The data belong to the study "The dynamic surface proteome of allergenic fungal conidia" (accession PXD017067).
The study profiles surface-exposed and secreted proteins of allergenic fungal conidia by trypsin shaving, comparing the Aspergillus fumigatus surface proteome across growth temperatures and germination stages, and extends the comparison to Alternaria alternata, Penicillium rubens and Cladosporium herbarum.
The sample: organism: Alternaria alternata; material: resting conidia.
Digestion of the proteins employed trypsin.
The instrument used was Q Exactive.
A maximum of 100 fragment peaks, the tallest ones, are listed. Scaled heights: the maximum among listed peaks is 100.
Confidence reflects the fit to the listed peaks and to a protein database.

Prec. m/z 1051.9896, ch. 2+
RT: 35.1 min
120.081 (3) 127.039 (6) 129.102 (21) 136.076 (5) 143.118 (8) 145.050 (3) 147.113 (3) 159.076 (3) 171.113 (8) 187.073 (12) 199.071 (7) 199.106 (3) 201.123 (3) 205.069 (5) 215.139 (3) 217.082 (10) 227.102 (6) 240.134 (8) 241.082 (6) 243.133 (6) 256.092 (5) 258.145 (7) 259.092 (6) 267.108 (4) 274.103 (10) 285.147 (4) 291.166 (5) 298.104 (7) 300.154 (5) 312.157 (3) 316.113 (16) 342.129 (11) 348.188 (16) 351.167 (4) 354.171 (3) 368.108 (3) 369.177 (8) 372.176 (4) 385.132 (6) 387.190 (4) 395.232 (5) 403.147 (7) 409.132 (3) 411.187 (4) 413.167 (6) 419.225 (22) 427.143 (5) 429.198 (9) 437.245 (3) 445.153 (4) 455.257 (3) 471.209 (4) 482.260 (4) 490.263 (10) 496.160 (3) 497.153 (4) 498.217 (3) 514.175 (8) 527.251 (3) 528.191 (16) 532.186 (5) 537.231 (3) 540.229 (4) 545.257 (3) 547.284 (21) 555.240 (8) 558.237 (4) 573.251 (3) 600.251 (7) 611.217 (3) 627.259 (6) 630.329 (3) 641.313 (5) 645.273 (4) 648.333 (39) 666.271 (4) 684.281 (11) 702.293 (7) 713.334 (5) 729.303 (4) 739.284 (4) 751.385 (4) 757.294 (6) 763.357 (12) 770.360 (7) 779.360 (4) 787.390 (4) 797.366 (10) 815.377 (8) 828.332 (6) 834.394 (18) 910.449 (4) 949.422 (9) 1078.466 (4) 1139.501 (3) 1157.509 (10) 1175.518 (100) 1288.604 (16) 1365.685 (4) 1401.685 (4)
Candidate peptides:
  GLSEGEELLPEDADTGAAGGSK | 99%
Bond coverage: 18 of 21
Ion assignments: 129.102: y1-H2O+; 143.118: a2+; 147.113: y1+; 159.076: int TG; 171.113: b2+; 187.073: int EG; 199.071: int SE-H2O; 199.106: int PE-CO; 201.123: int LS; 215.139: int EL-CO; 217.082: int SE; 227.102: int PE; 240.134: b3-H2O+; 241.082: int EE-H2O; 243.133: int EL; 256.092: int SEG-H2O; 258.145: b3+; 259.092: int EE; 274.103: int SEG; 291.166: y3+; 298.104: int EGE-H2O; 316.113: int EGE; 342.129: int PED; 348.188: y4+; 369.177: b4-H2O+; 372.176: int EEL; 387.190: b4+; 403.147: int SEGE; 413.167: int PEDA; 419.225: y5+; 429.198: int GEEL; 445.153: int EGEE; 490.263: y6+; 528.191: int PEDAD; 545.257: a6+; 547.284: y7+; 555.240: b6-H2O+; 573.251: b6+; 648.333: y8+; 684.281: b7-H2O+; 702.293: b7+; 763.357: y9+; 797.366: b8-H2O+; 815.377: b8+; 834.394: y10+; 910.449: b9-H2O+; 949.422: y11+; 1078.466: y12+; 1157.509: y13-H2O+; 1175.518: y13+; 1288.604: y14+; 1401.685: y15+